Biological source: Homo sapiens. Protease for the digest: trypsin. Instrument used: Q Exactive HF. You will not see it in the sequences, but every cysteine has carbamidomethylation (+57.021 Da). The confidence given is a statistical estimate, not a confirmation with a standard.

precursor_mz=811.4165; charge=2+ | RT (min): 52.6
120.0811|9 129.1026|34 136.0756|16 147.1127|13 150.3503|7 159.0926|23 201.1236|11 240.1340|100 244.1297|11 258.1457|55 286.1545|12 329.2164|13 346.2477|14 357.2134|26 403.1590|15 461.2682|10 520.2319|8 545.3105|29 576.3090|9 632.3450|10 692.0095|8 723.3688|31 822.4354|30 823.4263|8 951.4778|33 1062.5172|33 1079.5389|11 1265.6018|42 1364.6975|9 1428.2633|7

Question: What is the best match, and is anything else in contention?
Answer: GSIVWQEVFDDKAK, probability 0.99

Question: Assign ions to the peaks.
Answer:
120.0811,F immonium
129.1026,y1-18
147.1127,y1
159.0926,W immonium
201.1236,y2-17
240.1340,b3-18
244.1297,internal DK
258.1457,b3
286.1545,internal VW
329.2164,y3-17
346.2477,y3
357.2134,b4
461.2682,y4
723.3688,y6
822.4354,y7
951.4778,y8
1062.5172,y9-17
1079.5389,y9
1265.6018,y10
1364.6975,y11

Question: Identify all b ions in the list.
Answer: b3 and b4.